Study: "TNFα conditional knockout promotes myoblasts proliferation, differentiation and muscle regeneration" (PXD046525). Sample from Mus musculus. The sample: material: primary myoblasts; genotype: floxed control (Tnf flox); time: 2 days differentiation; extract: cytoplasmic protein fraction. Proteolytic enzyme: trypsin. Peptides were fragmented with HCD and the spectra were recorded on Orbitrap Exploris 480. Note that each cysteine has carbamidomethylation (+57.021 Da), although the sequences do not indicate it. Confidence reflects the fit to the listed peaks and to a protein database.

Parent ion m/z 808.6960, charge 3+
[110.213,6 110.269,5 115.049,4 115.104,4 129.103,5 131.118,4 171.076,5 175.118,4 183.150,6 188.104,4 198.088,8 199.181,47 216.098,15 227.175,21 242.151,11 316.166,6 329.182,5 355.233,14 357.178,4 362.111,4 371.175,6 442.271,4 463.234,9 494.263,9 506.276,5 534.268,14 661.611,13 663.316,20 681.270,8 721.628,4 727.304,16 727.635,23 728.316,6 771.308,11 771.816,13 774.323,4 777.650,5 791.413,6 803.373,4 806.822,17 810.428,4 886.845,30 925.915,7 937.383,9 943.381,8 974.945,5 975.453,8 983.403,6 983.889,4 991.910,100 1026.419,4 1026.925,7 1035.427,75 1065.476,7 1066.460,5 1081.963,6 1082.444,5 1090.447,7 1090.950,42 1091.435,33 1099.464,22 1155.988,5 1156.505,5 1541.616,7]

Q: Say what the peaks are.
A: 175.118 y_1 +R, 681.270 y_4 +CWC, 937.383 y_6 +QQ, 1065.476 y_7 +K, 1541.616 y_12, 771.308 y_12^2+, 806.822 y_13^2+ +A, 886.845 y_14^2+ +C, 943.381 y_15^2+ +L, 991.910 y_16^2+ +P, 1035.427 y_17^2+ +S, 1099.464 y_18^2+ +Q, 1155.988 y_19^2+ +L, 227.175 b_2 +LL, 355.233 b_3 +Q, 442.271 b_4 +S, 983.403 y_16-NH3^2+, 1026.419 y_17-H2O^2+, 1026.925 y_17-NH3^2+, 1090.447 y_18-H2O^2+, 1090.950 y_18-NH3^2+, 199.181 a_2, 188.104 internal QS-CO, 198.088 internal QS-H2O, 216.098 internal QS, 242.151 internal LQ, 329.182 internal LQS, 371.175 internal PLC, 771.816 y_12^2+ isotope

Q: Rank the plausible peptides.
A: LLQSPLCAGCGSDKQQCWCR
Reliability: 0.99

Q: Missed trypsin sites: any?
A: 1 found, after K14.